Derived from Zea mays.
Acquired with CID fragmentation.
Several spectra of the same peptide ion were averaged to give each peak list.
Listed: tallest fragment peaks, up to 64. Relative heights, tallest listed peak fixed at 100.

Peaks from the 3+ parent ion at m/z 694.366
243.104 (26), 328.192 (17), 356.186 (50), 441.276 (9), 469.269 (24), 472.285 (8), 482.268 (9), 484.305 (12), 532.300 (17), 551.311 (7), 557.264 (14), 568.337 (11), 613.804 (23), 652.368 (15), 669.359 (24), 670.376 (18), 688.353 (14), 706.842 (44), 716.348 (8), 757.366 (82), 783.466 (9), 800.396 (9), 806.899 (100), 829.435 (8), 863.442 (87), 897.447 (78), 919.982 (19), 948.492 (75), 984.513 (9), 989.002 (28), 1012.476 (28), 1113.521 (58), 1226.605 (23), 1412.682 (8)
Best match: NAGLIVTWITDPMHGNTIK
Match confidence: 99%
Formula: C93H149N25O27S; Share of listed intensity explained: 86%
Peak annotations:
b3 243.104
a4 328.192
b4 356.186
a5 441.276
b5 469.269
y5 532.300
b6-NH3 551.311
y10++ 557.264
b6 568.337
y11++ 613.804
y6 669.359
precursor-H2O+++ 688.353
y12++ 706.842
y13++ 757.366
y7 800.396
y14++ 806.899
y15++ 863.442
y8 897.447
y16++ 919.982
y17++ 948.492
y9 1012.476
y10 1113.521
y11 1226.605